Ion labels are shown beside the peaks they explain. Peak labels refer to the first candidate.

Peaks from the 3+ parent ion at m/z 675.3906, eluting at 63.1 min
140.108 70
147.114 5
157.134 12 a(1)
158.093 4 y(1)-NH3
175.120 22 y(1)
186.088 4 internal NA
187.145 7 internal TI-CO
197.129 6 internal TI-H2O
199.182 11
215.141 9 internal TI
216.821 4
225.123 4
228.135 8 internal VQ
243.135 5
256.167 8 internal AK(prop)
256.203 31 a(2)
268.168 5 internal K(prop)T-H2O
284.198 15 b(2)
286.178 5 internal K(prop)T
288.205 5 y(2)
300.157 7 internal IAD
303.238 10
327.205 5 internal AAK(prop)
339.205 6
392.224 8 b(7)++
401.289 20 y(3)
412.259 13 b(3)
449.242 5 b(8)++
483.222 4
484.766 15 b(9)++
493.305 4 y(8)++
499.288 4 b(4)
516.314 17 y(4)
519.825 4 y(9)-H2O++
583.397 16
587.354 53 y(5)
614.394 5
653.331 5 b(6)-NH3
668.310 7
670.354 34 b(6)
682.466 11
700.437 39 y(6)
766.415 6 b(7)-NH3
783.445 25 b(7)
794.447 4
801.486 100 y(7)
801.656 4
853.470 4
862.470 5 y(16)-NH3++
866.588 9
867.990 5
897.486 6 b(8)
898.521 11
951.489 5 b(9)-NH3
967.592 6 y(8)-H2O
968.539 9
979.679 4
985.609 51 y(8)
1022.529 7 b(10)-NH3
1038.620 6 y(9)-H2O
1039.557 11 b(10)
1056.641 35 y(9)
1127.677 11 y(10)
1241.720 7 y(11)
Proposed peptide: K(prop)VQSGNINAAK(prop)TIADIIR
Match probability: 70%
Other contenders: (prop)-KVQSGNINAAK(prop)TIADIIR (20%)
Protein match: T-complex protein 1 subunit gamma (CCT3, P49368) | Residues: 21-38 | Species: Homo sapiens | Precursor neutral mass: 2023.150 Da

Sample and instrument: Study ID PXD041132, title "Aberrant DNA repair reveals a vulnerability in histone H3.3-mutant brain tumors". Sample origin: Homo sapiens. Conditions of this sample: strain: U2OS; material: cells (histone gel bands from total extract). The protein sample was treated with trypsin for digestion. The mass spectrometer used was Q Exactive HF, with HCD as the fragmentation method.